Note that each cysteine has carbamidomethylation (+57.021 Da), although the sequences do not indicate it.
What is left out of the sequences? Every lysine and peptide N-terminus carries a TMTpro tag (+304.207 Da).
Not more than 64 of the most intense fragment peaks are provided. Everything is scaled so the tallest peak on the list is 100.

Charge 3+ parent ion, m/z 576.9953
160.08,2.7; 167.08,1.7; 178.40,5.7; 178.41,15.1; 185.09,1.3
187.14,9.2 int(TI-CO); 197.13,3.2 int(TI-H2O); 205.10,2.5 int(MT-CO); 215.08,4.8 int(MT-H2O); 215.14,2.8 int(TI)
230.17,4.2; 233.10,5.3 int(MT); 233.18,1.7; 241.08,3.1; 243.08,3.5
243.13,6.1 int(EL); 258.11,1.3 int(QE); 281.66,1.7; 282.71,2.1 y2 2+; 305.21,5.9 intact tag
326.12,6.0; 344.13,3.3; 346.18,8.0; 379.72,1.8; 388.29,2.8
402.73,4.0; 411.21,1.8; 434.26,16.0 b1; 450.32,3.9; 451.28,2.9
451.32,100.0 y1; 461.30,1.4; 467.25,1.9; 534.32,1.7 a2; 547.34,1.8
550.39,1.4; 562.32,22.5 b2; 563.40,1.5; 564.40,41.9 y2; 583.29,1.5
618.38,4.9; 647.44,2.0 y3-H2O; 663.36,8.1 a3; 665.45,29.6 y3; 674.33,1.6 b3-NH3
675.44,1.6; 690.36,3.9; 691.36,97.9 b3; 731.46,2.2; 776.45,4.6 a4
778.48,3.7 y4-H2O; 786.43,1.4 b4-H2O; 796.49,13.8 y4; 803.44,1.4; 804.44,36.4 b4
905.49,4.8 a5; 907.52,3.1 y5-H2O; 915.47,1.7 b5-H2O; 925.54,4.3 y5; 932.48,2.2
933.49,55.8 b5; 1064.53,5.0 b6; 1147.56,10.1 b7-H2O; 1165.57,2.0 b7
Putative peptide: EQELEMTIK
Probability correct: 99%
Lower-ranked matches: none in contention
Formula: C63[13C]14H131N13[15N]4O24S; Mass error: +0.9 ppm; Source protein: Golgin subfamily A member 4 (GOLGA4, Q13439); Precursor neutral mass: 1727.964 Da

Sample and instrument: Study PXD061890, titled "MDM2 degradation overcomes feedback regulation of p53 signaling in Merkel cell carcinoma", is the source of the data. The biological material was derived from Homo sapiens. The peptides come from proteins digested with trypsin. Instrument = Orbitrap Fusion Lumos; fragmentation = HCD.